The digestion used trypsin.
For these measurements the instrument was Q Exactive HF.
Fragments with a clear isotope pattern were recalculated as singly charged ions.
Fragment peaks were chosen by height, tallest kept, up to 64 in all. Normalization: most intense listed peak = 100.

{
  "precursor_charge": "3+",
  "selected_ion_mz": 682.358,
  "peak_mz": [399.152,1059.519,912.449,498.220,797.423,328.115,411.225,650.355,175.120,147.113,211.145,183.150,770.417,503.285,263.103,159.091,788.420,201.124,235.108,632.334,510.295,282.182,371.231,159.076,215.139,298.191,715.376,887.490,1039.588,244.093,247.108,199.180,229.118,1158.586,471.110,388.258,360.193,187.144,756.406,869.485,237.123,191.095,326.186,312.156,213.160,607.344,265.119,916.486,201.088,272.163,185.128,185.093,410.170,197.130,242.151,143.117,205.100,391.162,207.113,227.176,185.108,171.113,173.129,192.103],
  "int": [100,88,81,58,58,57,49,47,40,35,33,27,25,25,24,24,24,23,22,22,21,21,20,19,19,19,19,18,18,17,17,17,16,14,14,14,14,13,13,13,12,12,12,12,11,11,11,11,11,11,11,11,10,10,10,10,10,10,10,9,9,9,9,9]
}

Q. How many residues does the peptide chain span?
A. The peptide has 17 residues.

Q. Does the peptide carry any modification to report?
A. No, none to report.

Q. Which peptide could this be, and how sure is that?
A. YTLPLAEVVFDFFDQLK (prob. 0.99)

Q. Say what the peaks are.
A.
1059.519: y8+
912.449: y7+
797.423: y6+
411.225: internal-PLAE
650.355: y5+
147.113: y1+
770.417: b7-H2O+
503.285: y4+
788.420: b7+
510.295: internal-PLAEV
282.182: internal-PLA
371.231: y3-NH3+
887.490: b8+
247.108: b2-H2O+
1158.586: y9+
388.258: y3+
360.193: b3-H2O+
869.485: b8-H2O+
237.123: a2+
265.119: b2+
410.170: internal-FDF
391.162: internal-FDQ

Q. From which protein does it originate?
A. Elongation factor 4 (lepA, A0ABY3Z7Y4), residues 461 to 477.